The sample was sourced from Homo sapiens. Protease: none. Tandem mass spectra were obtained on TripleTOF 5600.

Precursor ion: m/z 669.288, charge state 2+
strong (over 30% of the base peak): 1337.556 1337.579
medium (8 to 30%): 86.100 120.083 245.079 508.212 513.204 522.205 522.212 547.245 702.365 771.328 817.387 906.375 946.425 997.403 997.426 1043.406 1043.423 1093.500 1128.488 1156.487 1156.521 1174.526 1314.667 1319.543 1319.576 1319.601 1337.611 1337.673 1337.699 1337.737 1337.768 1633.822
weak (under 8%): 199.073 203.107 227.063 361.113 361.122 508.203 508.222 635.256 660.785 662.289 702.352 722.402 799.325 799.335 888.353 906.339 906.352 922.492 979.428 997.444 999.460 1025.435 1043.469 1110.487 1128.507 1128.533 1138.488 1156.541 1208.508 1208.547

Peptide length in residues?
Number of residues: 10.

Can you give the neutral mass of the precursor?
1336.561 Da, calculated as (m/z − 1.00728) × 2.

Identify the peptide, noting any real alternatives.
EDFEDNRHLY (99%)

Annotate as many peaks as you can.
- immonium F, 120.083
- b2-H2O, 227.063
- b2, 245.079
- b8-H2O^2, 513.204
- b8^2, 522.212
- y8^2, 547.245
- precursor-NH3^2, 660.785
- y5, 702.365
- y6, 817.387
- b7-H2O, 888.353
- b7, 906.352
- y7, 946.425
- b8, 1043.423
- y8, 1093.500
- a9, 1128.507
- b9-H2O, 1138.488
- b9, 1156.487
- y9, 1208.547

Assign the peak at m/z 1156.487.
The peak at m/z 1156.487 belongs to b9, i.e. the first 9 residues (EDFEDNRHL), charge 1+.

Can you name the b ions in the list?
b2, b7, b8 and b9.

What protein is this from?
DEP domain-containing protein 1B (DEPDC1B, Q8WUY9), residues 95 to 104.